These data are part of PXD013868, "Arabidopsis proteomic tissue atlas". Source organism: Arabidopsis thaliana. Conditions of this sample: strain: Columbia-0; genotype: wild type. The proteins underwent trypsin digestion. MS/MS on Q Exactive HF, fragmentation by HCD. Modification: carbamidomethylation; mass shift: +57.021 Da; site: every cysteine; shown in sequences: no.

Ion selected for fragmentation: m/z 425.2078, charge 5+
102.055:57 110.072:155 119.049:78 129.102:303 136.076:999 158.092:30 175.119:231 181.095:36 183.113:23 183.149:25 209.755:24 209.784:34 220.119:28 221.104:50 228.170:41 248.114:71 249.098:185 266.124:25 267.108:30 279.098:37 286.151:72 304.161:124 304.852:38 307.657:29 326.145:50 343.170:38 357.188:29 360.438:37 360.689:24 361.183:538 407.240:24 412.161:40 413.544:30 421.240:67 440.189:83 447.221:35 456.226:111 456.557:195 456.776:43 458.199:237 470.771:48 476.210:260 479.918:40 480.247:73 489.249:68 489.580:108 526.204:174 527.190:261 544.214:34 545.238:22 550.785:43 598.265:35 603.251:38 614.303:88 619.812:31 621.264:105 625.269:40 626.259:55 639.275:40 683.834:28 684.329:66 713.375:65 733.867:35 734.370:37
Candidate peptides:
1. QHYDVKPIHHEVYDGER, fairly high
PTMs: none; Calculated mass: 2121.0028 Da; Precursor mass error: -0.1 ppm; Matched intensity: 71%; Bond coverage: 7 of 16; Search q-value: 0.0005; Neutral mass: 2121.003 Da; Order taken from the database: Q1-H2, Y3-D4, V5-V12
Peak labels: 175.119 y1; 304.161 y2; 361.183 y3; 181.095 y3²⁺; 476.210 y4; 639.275 y5; 266.124 b2; 544.214 b4; 158.092 y1-NH3; 286.151 y2-H2O; 343.170 y3-H2O; 458.199 y4-H2O; 621.264 y5-H2O; 248.114 b2-H2O; 249.098 b2-NH3; 412.161 b3-NH3; 526.204 b4-H2O; 527.190 b4-NH3; 625.269 b5-H2O; 626.259 b5-NH3; 550.785 b9-H2O²⁺; 619.812 b10-NH3²⁺; 683.834 b11-H2O²⁺; 684.329 b11-NH3²⁺; 733.867 b12-NH3²⁺; 228.170 internal VK; 267.108 internal HE; 279.098 internal YD; 614.303 internal PIHHE; 713.375 internal PIHHEV; 102.055 Imm-E; 110.072 Imm-H; 136.076 Imm-Y; 734.370 b12-NH3²⁺ M+1